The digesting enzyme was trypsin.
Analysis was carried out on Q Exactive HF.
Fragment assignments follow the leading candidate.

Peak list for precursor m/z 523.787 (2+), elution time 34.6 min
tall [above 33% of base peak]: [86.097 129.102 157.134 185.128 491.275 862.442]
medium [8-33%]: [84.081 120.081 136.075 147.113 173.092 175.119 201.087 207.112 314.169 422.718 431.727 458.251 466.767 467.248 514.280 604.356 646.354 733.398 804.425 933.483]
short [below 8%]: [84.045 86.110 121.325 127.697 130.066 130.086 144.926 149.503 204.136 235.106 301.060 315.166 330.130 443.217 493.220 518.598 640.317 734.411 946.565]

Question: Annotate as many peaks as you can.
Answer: y1 = 175.119; y4 = 491.275; y5 = 604.356; y6 = 733.398; y7 = 862.442; y7(2+) = 431.727; y8 = 933.483; y8(2+) = 467.248; b2 = 185.128; b3 = 314.169; b4 = 443.217; y7-H2O(2+) = 422.718; a2 = 157.134; internal AE-CO = 173.092; internal AE = 201.087; internal AEE = 330.130; E-H2O immonium = 84.045; K-NH3 immonium = 84.081; L/I immonium = 86.097

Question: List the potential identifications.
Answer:
1) IAEEIGMKR	0.99

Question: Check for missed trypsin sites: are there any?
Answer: 1 (after K8).

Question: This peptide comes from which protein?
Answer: Ribonuclease J (rnj, A0ABN3ZBL5), residues 402 to 410.

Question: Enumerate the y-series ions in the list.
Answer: y1, y4, y5, y6, y7 and y8.

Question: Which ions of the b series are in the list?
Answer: b2, b3 and b4.